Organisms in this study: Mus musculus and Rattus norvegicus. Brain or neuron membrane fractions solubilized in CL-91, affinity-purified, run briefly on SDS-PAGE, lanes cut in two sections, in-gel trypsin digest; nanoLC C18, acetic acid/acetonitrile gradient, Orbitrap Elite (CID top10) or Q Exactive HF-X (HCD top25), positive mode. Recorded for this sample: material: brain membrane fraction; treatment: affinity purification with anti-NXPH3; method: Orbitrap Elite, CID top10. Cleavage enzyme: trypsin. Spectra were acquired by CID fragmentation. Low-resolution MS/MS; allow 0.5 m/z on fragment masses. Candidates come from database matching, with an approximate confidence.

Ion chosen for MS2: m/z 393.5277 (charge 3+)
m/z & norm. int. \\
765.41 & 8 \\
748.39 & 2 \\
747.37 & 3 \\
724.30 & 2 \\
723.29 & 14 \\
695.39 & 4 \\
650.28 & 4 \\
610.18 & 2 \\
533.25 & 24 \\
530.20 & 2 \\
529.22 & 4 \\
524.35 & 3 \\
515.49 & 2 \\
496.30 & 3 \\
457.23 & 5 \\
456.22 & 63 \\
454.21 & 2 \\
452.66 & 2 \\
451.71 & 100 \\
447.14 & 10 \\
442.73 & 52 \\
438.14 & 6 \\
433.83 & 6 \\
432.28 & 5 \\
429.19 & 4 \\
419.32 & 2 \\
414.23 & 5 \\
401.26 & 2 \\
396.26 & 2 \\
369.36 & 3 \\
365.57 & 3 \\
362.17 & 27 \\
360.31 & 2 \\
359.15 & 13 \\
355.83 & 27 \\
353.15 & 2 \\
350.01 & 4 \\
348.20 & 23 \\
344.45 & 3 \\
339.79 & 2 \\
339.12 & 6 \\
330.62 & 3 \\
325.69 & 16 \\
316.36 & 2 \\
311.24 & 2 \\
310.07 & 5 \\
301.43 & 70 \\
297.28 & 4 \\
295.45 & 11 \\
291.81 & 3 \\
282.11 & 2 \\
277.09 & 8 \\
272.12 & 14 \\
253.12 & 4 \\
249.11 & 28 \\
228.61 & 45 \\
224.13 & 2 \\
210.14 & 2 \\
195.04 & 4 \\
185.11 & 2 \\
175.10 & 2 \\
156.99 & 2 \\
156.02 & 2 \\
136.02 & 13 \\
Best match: LYHN[Deamidated]GHPSPR
Est. probability: 99%
Could also be: none in contention
PTMs: deamidation on N4 | Molecular formula: C52H75N17O15 | Calculated mass: 1177.5629 Da | Precursor error: -1.3 ppm | Intensity explained: 79% | Bond coverage: 8 of 9 | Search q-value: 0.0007
Explained peaks: immonium Y 136.02 | y1 175.10 | y4^2 228.61 | a2 249.11 | y2 272.12 | b2 277.09 | y8^3 301.43 | y6^2 325.69 | y9^3 355.83 | y3 359.15 | y3 iso1 360.31 | b6^2 362.17 | b3 414.23 | y8-H2O^2 442.73 | y8^2 451.71 | b8^2 454.21 | y4 456.22 | y4 iso1 457.23 | b4 529.22 | b4 iso1 530.20 | y9^2 533.25 | y6 650.28 | b6 723.29 | b6 iso1 724.30 | y7 765.41